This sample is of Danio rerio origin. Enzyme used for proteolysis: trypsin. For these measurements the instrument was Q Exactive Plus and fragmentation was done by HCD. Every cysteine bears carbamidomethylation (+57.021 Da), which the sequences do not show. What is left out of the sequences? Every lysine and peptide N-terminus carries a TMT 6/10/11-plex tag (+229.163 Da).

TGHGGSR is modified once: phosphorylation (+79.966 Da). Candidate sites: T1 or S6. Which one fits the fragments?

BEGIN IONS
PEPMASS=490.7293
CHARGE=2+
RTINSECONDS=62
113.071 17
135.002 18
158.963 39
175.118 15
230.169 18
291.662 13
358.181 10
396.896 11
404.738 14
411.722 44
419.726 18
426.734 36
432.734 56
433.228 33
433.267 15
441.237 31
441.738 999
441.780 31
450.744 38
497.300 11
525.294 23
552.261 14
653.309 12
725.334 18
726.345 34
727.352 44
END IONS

Site: S6. Peptide: TGHGGS[+79.9663]R. Agreement with b4++ at 291.662 and b3 at 525.294 is found for S6 but not for T1.

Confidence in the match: confident
Peak assignments: p-H3PO4++ (441.738); b3 (525.294); cleaved tag (230.169); y1 (175.118); y6-H3PO4 (552.261); b4++ (291.662); a3 (497.300); y4-H3PO4 (358.181)